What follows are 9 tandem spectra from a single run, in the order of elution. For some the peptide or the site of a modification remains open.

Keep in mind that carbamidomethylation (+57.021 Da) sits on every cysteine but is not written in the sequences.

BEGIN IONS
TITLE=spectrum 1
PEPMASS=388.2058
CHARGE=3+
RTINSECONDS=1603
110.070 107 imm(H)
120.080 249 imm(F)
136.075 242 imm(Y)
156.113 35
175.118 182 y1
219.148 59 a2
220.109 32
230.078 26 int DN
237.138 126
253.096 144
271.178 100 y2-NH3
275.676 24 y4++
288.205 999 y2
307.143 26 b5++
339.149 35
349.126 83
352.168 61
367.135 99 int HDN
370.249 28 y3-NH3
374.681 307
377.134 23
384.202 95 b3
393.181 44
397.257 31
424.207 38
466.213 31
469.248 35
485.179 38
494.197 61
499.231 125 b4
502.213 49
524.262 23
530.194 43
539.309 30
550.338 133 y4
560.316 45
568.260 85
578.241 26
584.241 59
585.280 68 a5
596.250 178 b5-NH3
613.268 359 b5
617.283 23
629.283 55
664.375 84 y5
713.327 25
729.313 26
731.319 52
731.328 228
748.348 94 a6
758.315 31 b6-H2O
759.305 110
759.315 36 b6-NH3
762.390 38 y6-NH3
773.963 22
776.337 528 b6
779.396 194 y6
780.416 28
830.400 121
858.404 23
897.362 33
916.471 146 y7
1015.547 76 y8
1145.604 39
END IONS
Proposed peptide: FVHDNYVIR (secure)
Formula: C54H79N15O14
Calculated monoisotopic mass: 1161.5931 Da
Backbone bonds with an ion: 8 of 8

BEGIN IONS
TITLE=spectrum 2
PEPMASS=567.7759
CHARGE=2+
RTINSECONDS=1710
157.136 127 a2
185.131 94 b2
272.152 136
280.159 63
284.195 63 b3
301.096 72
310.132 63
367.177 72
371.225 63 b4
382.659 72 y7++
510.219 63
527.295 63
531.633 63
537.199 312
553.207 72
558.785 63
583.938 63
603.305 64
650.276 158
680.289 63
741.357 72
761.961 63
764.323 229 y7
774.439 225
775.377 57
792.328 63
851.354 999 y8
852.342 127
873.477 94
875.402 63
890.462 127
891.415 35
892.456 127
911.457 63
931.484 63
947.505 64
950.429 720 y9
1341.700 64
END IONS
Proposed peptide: ALVSMCGSGPR (probable)
Formula: C45H79N15O15S2
Calculated monoisotopic mass: 1133.5321 Da
Backbone bonds with an ion: 3 of 10

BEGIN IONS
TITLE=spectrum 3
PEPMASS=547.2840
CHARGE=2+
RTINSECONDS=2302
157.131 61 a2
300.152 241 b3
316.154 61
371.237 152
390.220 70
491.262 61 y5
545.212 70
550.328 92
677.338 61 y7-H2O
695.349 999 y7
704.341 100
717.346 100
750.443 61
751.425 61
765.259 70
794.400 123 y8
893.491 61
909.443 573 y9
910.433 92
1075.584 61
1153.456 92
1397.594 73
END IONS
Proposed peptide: ALDVFGTGASR (probable)
Formula: C47H76N14O16
Calculated monoisotopic mass: 1092.5564 Da
Backbone bonds with an ion: 4 of 10

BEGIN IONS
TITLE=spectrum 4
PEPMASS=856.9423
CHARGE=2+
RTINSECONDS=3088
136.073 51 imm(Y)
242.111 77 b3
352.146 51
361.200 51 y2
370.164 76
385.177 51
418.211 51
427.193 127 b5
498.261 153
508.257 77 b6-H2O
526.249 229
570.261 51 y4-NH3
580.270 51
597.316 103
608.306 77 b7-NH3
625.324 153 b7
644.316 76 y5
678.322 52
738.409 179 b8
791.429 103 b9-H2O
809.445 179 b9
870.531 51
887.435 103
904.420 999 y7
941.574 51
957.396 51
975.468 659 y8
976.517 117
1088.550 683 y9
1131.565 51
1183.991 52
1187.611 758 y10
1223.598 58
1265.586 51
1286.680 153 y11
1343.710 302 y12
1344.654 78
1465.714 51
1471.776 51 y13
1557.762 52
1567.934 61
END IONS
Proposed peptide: PGSQGVVLAPYGPEWR (probable)
Formula: C79H117N21O22
Calculated monoisotopic mass: 1711.8682 Da
Backbone bonds with an ion: 9 of 15

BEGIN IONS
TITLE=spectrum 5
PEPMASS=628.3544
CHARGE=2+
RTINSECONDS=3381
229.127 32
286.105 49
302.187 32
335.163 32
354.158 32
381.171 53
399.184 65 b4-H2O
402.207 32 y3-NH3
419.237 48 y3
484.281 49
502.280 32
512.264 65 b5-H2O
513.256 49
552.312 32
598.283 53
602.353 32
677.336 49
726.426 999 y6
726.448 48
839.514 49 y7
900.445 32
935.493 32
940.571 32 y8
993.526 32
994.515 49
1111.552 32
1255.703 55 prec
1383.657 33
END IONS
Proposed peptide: LDSTIPPLPFR (probable)
Formula: C59H94N14O16
Calculated monoisotopic mass: 1254.6972 Da
Backbone bonds with an ion: 4 of 10

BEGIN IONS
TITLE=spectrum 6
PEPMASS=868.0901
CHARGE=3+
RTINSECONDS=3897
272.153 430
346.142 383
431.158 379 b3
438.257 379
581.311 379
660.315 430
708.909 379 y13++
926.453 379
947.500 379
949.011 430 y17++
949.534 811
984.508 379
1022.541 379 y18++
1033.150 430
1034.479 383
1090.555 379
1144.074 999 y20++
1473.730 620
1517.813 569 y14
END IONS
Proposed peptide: EWDQFYSETLGRPTTLIETMGK (uncertain)

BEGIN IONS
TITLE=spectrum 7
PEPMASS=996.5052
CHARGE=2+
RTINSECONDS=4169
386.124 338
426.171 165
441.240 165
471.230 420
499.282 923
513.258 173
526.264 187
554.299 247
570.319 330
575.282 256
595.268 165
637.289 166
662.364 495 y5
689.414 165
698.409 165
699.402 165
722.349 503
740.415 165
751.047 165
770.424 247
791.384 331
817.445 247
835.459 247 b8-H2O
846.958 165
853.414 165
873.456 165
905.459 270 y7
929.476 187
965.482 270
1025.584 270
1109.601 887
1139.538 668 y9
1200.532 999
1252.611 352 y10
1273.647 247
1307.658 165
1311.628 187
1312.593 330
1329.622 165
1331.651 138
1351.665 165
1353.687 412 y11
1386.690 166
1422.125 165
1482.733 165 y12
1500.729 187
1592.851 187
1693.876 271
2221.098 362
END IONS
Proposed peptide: EGLPLETLFSDQYPQVR (probable)
Formula: C90H138N22O29
Calculated monoisotopic mass: 1991.0000 Da
Backbone bonds with an ion: 6 of 16

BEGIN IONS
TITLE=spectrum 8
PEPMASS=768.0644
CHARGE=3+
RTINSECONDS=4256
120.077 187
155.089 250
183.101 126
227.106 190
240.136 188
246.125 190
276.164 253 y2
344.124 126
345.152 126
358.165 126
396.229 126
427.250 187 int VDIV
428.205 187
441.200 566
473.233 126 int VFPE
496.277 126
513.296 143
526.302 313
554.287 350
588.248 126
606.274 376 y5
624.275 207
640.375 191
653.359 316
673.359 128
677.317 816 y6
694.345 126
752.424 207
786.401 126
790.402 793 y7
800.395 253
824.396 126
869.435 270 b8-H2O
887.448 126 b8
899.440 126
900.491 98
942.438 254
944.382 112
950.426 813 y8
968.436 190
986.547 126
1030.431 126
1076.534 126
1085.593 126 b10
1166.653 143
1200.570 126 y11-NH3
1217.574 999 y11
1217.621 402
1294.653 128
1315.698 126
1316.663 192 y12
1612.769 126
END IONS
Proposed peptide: SVFPEVDIVVPGICIANTDTR (probable)
Formula: C101H164N26O33S
Calculated monoisotopic mass: 2301.1675 Da
Backbone bonds with an ion: 8 of 20

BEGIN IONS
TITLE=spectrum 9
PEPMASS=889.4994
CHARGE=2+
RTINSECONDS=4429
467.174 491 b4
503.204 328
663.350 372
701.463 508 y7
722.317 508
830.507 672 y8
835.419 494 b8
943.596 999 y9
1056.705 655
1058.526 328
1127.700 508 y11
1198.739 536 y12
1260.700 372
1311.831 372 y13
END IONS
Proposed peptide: SSEYIAAILELSALVAK (probable)
Formula: C81H136N18O26
Calculated monoisotopic mass: 1776.9873 Da
Backbone bonds with an ion: 6 of 16

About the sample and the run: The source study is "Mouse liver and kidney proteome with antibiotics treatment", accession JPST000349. The sample was obtained from Mus musculus. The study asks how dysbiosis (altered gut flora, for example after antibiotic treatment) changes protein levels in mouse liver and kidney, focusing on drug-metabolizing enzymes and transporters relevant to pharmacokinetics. The proteins had been digested by trypsin. Data were collected on TripleTOF 5600.